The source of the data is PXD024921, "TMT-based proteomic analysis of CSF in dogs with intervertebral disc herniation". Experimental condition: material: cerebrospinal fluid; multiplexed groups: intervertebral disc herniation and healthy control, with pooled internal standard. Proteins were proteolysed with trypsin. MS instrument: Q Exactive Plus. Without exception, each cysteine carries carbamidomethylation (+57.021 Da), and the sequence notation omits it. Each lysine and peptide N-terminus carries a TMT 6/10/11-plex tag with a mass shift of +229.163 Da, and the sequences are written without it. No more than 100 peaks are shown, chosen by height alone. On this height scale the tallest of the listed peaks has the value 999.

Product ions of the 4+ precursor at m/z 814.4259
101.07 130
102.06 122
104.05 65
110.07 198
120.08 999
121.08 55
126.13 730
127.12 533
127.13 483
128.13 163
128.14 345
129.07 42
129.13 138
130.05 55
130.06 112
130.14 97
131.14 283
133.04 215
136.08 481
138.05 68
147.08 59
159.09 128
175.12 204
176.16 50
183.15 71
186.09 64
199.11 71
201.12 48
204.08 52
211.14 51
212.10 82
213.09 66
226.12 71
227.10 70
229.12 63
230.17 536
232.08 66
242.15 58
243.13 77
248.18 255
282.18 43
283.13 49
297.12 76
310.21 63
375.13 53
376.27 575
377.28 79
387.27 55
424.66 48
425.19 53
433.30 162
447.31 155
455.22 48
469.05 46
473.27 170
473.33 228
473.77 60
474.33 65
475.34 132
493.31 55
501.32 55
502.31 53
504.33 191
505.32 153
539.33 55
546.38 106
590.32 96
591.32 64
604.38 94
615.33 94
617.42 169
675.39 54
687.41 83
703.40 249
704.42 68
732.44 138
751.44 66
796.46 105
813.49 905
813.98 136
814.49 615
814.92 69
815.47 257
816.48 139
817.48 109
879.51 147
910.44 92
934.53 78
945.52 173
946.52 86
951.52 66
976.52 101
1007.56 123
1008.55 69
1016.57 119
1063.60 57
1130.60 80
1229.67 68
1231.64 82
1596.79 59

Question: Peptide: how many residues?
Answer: Length: 25 residues.

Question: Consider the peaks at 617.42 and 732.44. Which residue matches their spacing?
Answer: With a residue mass of 115.03, aspartate (D) matches the gap of 115.02.

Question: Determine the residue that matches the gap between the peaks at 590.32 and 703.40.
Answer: The distance between the peaks is 113.08, which fits the residue mass of leucine or isoleucine (L/I), 113.08.

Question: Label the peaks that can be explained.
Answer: 120.08 (imm F), 126.13 (reporter ion), 376.27 (y1), 230.17 (intact tag), 127.12 (reporter ion), 127.13 (reporter ion), 128.14 (reporter ion), 131.14 (reporter ion), 703.40 (b4), 133.04 (imm C(cam)), 504.33 (y2), 945.52 (b6), 617.42 (y3), 128.13 (reporter ion), 879.51 (y5), 129.13 (reporter ion), 732.44 (y4), 101.07 (imm Q), 159.09 (imm W), 1007.56 (y7), 102.06 (imm E), 1016.57 (b7), 130.14 (reporter ion), 590.32 (b3), 946.52 (b6+i), 1130.60 (b8), 377.28 (y1+i), 1229.67 (b9), 591.32 (b3+i), 121.08 (imm F+i), 375.13 (internal CVD)

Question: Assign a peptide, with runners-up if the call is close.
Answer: SWSILEANVACVDLGFQQGAFDIQK, 99%